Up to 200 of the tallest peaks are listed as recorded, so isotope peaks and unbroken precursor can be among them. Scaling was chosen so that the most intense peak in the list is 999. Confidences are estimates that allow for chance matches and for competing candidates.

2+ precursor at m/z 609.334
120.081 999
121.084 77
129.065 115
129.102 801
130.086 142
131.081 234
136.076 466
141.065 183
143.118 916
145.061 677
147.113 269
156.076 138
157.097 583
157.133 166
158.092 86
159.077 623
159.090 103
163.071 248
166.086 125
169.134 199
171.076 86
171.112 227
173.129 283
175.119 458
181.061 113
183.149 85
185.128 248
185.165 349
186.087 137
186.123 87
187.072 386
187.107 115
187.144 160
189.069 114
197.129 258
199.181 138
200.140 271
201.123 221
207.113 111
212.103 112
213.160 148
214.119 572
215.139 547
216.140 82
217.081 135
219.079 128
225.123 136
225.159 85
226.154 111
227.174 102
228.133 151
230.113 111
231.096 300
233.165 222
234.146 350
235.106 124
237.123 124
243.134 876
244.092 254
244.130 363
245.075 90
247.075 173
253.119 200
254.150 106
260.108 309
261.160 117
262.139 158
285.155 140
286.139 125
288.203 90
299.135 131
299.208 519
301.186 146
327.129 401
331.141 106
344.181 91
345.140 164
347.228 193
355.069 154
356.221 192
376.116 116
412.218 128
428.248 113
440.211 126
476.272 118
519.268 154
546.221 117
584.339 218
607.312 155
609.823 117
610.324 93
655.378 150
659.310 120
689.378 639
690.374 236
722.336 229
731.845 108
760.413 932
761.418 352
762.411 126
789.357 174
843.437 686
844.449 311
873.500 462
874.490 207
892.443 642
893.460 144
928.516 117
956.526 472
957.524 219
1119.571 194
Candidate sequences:
* KADIGVAMGIVGS, 0.85
PTMs: none
Chemical formula: C52H92N14O17S
Monoisotopic mass: 1216.6486 Da
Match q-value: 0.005
Protein match: Sodium/potassium-transporting ATPase subunit alpha-1 (Atp1a1, Q8VDN2)
Species: Mus musculus
Neutral mass: 1216.653 Da
Cleavage: one end was not made by the enzyme
Residues the ladder does not order: K1-A2, D3-I4, G5-V6, M8-G9, G12-S13
Explained peaks:
y2-H2O: 145.061
y2: 163.071
b2: 200.140
y3-H2O: 244.130
y3: 262.139
b4: 428.248
b6: 584.339
b7: 655.378
b9: 843.437
b10: 956.526
b10 isotope: 957.524

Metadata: The sample analysed here came from Mus musculus. Recorded for this sample: material: kidney mitochondrial membranes; genotype: wild type; health: healthy; time: age 4-5 weeks. Digested with trypsin. Data were collected with HCD fragmentation on Q Exactive HF.